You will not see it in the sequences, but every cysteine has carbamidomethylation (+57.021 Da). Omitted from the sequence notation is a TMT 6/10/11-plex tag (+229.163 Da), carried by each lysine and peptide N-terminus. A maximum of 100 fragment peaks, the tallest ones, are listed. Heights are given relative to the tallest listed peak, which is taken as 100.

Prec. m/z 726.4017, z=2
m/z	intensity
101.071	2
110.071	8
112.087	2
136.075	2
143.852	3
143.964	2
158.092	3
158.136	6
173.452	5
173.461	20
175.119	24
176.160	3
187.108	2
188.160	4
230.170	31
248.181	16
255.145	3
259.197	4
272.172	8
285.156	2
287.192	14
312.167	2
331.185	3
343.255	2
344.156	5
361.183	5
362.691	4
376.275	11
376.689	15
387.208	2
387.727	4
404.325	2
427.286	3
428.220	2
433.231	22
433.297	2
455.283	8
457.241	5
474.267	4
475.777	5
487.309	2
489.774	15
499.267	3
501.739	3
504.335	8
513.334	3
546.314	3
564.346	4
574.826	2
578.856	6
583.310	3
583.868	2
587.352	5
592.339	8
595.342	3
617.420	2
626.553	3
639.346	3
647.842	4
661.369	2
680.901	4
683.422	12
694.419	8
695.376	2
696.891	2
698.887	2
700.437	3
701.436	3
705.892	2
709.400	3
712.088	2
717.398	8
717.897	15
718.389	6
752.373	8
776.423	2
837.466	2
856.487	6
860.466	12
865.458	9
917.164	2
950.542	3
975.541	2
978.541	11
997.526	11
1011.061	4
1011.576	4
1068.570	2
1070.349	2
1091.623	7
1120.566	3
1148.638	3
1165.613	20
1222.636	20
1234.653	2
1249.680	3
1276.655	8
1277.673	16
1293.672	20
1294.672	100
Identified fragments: Imm-H 110.071 | Imm-R-NH3 112.087 | y1-NH3 158.092 | y1 175.119 | whole tag 230.170 | a1 259.197 | b1 287.192 | y3-NH3 344.156 | y3 361.183 | b5(2+) 376.689 | internal-CLL 387.208 | a3 427.286 | b6(2+) 433.231 | b3 455.283 | y4-NH3 457.241 | y4 474.267 | b7(2+) 489.774 | y8(2+) 499.267 | b8(2+) 546.314 | a4 564.346 | b9(2+) 574.826 | y10(2+) 583.310 | y5 587.352 | b4 592.339 | b10(2+) 639.346 | y6 700.437 | p-H2O(2+) 717.398 | p-NH3(2+) 717.897 | b5 752.373 | a6 837.466 | y7 860.466 | b6 865.458 | a7 950.542 | b7 978.541 | y8 997.526 | y9 1068.570 | b8 1091.623 | b9 1148.638 | y10 1165.613
Ranking:
1. GPAHCLLLGER: 99%
Calculated monoisotopic mass: 1450.7918 Da
Intensity explained: 44%
Bonds covered: 10 of 10
Species: Homo sapiens
Observed mass: 1450.789 Da

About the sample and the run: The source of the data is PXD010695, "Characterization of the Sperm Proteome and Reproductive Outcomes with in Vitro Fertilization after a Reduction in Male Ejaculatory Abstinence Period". The material is from Homo sapiens. Recorded for this sample: material: sperm from semen; clinical group: normal. The proteins were cleaved with trypsin. Instrument: Orbitrap Fusion (fragmentation by HCD).